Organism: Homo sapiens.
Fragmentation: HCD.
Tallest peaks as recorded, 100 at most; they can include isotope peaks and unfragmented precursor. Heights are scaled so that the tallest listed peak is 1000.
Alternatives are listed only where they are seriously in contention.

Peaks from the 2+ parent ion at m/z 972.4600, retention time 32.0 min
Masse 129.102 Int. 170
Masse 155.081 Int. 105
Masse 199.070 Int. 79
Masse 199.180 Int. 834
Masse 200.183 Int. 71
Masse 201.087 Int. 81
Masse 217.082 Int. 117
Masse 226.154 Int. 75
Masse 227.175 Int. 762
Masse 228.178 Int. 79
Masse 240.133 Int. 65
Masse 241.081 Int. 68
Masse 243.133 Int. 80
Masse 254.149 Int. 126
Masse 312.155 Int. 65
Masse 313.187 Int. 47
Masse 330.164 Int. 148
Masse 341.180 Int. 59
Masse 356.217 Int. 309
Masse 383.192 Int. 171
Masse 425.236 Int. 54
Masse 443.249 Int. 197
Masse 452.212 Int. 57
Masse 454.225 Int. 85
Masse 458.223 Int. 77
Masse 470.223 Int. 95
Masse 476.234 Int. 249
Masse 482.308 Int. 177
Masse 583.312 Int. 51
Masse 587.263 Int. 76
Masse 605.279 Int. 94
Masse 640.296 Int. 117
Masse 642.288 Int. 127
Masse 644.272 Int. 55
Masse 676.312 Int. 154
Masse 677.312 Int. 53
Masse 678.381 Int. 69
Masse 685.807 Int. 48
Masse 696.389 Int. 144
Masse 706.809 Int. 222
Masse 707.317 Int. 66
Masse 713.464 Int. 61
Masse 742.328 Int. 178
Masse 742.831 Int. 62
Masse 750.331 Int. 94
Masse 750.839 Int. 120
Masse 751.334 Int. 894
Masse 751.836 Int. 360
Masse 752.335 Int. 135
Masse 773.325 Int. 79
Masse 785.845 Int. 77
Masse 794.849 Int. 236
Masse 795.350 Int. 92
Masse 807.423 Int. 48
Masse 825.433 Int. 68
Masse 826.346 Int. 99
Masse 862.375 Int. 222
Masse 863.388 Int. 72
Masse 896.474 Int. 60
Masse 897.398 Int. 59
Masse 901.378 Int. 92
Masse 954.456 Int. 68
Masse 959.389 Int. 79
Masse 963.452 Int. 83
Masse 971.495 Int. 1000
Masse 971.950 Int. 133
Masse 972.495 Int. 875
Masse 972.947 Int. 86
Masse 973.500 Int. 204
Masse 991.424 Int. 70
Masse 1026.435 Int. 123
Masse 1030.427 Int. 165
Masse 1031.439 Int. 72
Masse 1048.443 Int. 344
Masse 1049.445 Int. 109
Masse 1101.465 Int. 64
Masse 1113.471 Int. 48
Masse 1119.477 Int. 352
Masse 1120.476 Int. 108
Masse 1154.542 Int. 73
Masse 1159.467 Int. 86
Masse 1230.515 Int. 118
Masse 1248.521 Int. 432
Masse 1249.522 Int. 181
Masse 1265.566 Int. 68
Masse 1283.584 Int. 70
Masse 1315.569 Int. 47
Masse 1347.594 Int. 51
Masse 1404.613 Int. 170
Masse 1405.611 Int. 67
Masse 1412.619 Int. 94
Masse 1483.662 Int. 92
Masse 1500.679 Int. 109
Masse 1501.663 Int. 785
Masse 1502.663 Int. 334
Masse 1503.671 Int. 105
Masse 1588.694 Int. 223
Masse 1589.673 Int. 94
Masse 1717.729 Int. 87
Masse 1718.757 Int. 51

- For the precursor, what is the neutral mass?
  1942.905 Da, from (m/z − 1.00728) × 2.

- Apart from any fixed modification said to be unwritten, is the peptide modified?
  No, none to report.

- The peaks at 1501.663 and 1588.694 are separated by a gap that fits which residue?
  The match is serine (S): gap 87.031, residue mass 87.032.

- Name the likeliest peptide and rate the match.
  LLESPGVEAGEGEAEKEEA (prob. 0.99)

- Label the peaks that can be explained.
  476.234,y4
605.279,y5
676.312,y6
862.375,y8
991.424,y9
1048.443,y10
1119.477,y11
1248.521,y12
1347.594,y13
1404.613,y14
1501.663,y15
751.334,y15(2+)
1588.694,y16
794.849,y16(2+)
1717.729,y17
227.175,b2
356.217,b3
443.249,b4
696.389,b7
825.433,b8
896.474,b9
201.087,y2-H2O
458.223,y4-H2O
587.263,y5-H2O
1030.427,y10-H2O
1101.465,y11-H2O
1230.515,y12-H2O
1483.662,y15-H2O
742.328,y15-H2O(2+)
785.845,y16-H2O(2+)
425.236,b4-H2O
678.381,b7-H2O
807.423,b8-H2O
199.180,a2
963.452,precursor-H2O(2+)
155.081,int. PG
199.070,int. ES-H2O
217.082,int. ES
243.133,int. LE
254.149,int. PGV
312.155,int. LES-H2O
330.164,int. LES
341.180,int. SPGV
383.192,int. PGVE
454.225,int. PGVEA
200.183,a2 13C
228.178,b2 13C
677.312,y6 13C
742.831,y15-H2O(2+) 13C
751.836,y15(2+) 13C
752.335,y15(2+) 13C2
795.350,y16(2+) 13C
1031.439,y10-H2O 13C
1049.445,y10 13C
1120.476,y11 13C
1249.522,y12 13C
1405.611,y14 13C
1502.663,y15 13C
1503.671,y15 13C2

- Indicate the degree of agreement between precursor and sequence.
  The calculated value is m/z 972.4576, and the resulting error is +2.4 ppm.

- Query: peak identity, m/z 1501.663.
  m/z 1501.663 is assigned as y15, that is, the last 15 residues (PGVEAGEGEAEKEEA), charge 1+.

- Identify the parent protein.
  Phostensin (PPP1R18, Q6NYC8), residues 365 to 383.

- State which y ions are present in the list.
  y4, y5, y6, y8, y9, y10, y11, y12, y13, y14, y15, y16 and y17.